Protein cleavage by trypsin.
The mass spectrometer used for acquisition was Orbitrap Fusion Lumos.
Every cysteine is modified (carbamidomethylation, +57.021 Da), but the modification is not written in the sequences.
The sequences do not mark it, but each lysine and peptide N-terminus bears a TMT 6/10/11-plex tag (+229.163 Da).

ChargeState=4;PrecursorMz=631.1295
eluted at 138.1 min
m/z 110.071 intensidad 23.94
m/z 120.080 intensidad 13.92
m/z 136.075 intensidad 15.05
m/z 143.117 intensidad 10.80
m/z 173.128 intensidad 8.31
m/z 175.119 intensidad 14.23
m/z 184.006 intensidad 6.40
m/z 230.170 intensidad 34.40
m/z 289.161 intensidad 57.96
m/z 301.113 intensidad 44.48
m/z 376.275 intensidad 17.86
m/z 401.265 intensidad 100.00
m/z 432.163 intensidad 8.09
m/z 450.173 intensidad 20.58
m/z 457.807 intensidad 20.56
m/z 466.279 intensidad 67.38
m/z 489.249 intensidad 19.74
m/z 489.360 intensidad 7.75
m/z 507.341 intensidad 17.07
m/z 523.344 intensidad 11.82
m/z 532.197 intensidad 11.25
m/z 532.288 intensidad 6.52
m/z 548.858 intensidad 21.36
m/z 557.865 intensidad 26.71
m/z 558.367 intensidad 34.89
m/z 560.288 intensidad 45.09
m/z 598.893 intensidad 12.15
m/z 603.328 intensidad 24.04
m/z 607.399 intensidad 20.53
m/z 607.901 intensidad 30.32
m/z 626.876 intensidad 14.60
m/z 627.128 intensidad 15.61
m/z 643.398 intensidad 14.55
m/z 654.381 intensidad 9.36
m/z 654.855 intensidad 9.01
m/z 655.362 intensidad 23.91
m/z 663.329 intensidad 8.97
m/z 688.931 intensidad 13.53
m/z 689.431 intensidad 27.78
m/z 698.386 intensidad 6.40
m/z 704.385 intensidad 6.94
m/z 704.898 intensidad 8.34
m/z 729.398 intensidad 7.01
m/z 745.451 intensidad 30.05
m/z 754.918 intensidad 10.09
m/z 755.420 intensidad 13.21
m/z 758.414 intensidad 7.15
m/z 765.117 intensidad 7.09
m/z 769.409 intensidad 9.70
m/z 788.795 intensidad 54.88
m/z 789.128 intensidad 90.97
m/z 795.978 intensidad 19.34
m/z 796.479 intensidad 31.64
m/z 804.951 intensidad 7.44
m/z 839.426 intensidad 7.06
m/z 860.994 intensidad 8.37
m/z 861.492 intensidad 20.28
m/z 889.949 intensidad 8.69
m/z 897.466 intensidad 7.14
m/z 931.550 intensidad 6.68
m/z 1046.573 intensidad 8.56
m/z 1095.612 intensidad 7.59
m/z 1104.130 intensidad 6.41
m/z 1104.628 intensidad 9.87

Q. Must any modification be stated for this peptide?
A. No modifications to list.

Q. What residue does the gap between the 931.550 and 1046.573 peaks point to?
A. The separation is 115.023, consistent with aspartate (D) at residue mass 115.027.

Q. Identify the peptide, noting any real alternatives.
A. VKDLVTVYVDAVKDGGR
Estimated confidence: 0.99

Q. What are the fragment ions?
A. 175.12 is y1 +R; 289.16 is y3 +GG; 931.55 is y7; 466.28 is y7²⁺; 1046.57 is y8 +D; 654.86 is y10²⁺ +YV; 704.39 is y11²⁺ +V; 754.92 is y12²⁺ +T; 860.99 is y14²⁺ +LV; 401.27 is b3²⁺ +VKD; 457.81 is b4²⁺ +L; 507.34 is b5²⁺ +V; 557.87 is b6²⁺ +T; 607.40 is b7²⁺ +V; 688.93 is b8²⁺ +Y; 795.98 is b10²⁺ +VD; 548.86 is b6-H2O²⁺; 626.88 is precursor-NH3⁴⁺; 643.40 is int DAVK; 136.08 is imm Y; 230.17 is cleaved tag; 558.37 is b6²⁺ 13C; 607.90 is b7²⁺ 13C; 627.13 is precursor-NH3⁴⁺ 13C; 755.42 is y12²⁺ 13C; 796.48 is b10²⁺ 13C

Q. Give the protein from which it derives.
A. Apolipoprotein A-I (APOA1, A0ABI7YH13), residues 84 to 100.

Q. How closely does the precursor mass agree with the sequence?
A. m/z calculated: 631.1294. Resulting error: +0.2 ppm.

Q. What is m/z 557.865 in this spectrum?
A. The ion b6²⁺ gives the peak at m/z 557.865; it corresponds to the first 6 residues (VKDLVT), charge 2+.

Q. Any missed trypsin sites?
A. Missed sites: 2, after K2 and K13.